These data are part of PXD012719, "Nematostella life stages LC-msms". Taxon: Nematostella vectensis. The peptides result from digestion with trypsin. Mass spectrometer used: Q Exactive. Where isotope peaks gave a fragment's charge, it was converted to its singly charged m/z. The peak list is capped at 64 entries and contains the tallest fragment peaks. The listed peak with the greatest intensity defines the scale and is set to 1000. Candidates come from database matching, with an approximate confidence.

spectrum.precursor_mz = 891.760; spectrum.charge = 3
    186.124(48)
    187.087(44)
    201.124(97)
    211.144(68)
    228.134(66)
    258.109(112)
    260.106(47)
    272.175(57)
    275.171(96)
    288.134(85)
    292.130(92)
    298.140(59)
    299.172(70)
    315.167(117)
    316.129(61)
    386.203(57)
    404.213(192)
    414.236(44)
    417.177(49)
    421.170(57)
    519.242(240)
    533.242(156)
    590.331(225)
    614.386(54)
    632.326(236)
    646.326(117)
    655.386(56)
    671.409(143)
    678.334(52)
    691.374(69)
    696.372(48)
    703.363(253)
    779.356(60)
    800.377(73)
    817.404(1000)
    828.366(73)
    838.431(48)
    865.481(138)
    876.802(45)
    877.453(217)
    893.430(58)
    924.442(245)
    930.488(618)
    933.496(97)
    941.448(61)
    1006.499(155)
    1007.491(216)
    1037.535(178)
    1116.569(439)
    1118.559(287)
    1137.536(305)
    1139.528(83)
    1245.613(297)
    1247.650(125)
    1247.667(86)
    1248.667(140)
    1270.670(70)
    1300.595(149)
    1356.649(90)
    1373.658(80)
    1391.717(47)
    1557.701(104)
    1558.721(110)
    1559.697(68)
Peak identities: y3+ at 275.171; y4+ at 404.213; y5+ at 519.242; y6+ at 632.326; y7+ at 703.363; y8+ at 817.404; y9+ at 930.488; y10+ at 1116.569; y11+ at 1245.613; y12+ at 1373.658; b5+ at 590.331; b6+ at 691.374; b7+ at 877.453; b8+ at 1006.499; b9+ at 1137.536; b10+ at 1300.595; b12+ at 1557.701; b12++ at 779.356; y2-NH3+ at 201.124; y4-H2O+ at 386.203; y8-NH3+ at 800.377; y12-NH3+ at 1356.649; y12-H2O++ at 678.334; IN internal at 228.134; QE internal at 258.109; TW internal at 288.134; YQ internal at 292.130; NAI internal at 299.172; WE internal at 316.129; TWE internal at 417.177; YQE internal at 421.170
What it could be: {"KYNAITWEMYQEWINALDEGAK": 0.99}
Monoisotopic mass: 2672.2581 Da; Intensity explained: 64%; Backbone bonds with an ion: 15 of 21; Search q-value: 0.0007; Taxon: Nematostella vectensis; Measured neutral mass: 2672.258 Da; Residues the ladder does not order: K1-I5, G20-K22